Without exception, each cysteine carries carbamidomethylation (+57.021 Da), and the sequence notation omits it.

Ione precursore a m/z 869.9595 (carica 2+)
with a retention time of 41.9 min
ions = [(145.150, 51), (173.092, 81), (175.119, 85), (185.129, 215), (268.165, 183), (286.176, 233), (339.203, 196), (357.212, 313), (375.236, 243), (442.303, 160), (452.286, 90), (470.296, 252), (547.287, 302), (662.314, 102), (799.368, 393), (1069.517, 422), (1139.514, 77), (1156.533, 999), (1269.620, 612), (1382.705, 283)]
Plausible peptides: {"LATALLSGNVHDGDTVR": 0.99}
Elemental formula: C73H123N23O26 | Calculated mass: 1737.9010 Da | Error: +2.0 ppm | Matched intensity: 99% | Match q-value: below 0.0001 | Neutral mass: 1737.904 Da
Peak assignments: y1 at 175.119 | y3 at 375.236 | y5 at 547.287 | y6 at 662.314 | y7 at 799.368 | y10 at 1069.517 | y11 at 1156.533 | y12 at 1269.620 | y13 at 1382.705 | b2 at 185.129 | b3 at 286.176 | b4 at 357.212 | b5 at 470.296 | y11-NH3 at 1139.514 | b3-H2O at 268.165 | b4-H2O at 339.203 | b5-H2O at 452.286 | a5 at 442.303 | AT internal at 173.092

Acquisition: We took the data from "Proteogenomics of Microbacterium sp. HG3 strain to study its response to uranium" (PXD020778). Species sampled: Microbacterium sp. Sample details: strain: HG3. The enzyme used for digestion was trypsin. Instrument used: Q Exactive HF.